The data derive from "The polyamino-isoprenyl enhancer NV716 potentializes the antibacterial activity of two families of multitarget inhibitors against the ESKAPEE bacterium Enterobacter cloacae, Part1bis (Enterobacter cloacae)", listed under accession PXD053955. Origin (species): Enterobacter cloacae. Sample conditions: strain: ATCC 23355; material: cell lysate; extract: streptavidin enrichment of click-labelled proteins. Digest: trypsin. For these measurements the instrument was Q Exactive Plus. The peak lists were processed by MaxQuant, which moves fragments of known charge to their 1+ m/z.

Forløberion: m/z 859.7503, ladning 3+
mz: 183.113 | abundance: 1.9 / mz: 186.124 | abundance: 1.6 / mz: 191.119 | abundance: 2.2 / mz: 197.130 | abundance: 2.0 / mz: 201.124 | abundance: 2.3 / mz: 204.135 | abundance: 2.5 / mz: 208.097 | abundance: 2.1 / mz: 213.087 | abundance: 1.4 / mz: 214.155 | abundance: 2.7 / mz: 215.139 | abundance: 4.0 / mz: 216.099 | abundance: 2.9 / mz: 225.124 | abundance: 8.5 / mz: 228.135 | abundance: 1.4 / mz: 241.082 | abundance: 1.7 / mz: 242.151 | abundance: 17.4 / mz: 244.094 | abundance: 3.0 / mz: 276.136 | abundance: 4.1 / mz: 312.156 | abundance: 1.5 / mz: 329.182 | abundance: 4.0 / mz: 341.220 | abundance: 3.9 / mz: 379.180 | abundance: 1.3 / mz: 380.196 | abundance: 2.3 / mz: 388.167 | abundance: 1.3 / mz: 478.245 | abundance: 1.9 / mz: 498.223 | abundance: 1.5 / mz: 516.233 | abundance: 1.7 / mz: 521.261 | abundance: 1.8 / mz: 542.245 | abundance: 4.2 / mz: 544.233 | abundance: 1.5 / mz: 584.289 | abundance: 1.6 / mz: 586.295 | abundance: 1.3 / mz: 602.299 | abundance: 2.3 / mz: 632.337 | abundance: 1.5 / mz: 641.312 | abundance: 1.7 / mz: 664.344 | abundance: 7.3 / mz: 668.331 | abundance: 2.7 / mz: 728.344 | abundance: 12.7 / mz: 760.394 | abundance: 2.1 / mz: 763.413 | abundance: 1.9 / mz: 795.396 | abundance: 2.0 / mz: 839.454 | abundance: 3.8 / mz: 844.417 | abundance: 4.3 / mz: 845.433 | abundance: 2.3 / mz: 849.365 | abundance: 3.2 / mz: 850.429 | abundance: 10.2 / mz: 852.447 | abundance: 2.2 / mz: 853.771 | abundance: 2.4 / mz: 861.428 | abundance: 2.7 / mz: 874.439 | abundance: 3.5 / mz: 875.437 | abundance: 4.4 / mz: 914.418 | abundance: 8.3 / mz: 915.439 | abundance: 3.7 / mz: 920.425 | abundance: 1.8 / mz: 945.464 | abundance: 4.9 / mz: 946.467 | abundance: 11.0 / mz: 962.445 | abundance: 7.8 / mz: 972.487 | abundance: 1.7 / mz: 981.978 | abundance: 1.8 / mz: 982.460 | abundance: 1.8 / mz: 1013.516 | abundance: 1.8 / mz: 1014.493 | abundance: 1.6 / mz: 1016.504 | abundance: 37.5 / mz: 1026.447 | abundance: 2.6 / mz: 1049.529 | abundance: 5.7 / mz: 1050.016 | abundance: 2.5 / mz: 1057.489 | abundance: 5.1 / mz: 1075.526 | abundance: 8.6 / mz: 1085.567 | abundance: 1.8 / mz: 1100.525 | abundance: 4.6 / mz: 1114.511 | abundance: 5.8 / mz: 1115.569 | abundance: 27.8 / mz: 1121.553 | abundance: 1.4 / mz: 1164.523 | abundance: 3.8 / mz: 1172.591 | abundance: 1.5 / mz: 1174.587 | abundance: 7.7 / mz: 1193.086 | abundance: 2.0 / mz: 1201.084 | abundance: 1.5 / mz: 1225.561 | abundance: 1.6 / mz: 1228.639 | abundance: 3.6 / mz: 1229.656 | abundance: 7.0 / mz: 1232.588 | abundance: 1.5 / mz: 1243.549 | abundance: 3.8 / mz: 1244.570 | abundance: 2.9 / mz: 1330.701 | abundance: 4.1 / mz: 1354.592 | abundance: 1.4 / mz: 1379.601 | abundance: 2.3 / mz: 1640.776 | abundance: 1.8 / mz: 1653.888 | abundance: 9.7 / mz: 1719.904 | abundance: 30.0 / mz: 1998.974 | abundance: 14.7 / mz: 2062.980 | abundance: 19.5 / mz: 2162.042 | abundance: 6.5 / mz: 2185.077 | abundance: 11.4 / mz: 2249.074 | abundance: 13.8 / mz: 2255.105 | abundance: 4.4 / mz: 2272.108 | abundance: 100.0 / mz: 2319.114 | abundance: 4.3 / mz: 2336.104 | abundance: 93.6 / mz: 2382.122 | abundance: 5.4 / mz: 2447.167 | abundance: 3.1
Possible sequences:
  IQSSVTTRPDISQSYWSVYGM[Oxidation]R: firm, 99%
PTMs: oxidation on M21; Cleavages seen: 13 of 21; Source protein: ATP-dependent RNA helicase DeaD (deaD, A0A144G6I7); Location: 210-231; Precursor neutral mass: 2576.229 Da
Fragment ions:
214.155  a2
225.124  b2-NH3
242.151  b2
312.156  b3-NH3
329.182  b3
379.180  y3
478.245  y4-CH4SO
542.245  y4
641.312  y5
664.344  y6-CH4SO
728.344  y6
850.429  y7-CH4SO
914.418  y7
1085.567  b10
1100.525  y9-CH4SO
1164.523  y9
1193.086  b21-H2O(2+)
1232.588  y21(2+)
1379.601  y11
1640.776  y14-CH4SO
1998.974  y17-CH4SO
2062.980  y17
2162.042  y18
2185.077  y19-CH4SO
2249.074  y19
2272.108  y20-CH4SO
2319.114  y20-NH3
2336.104  y20
2447.167  y21-NH3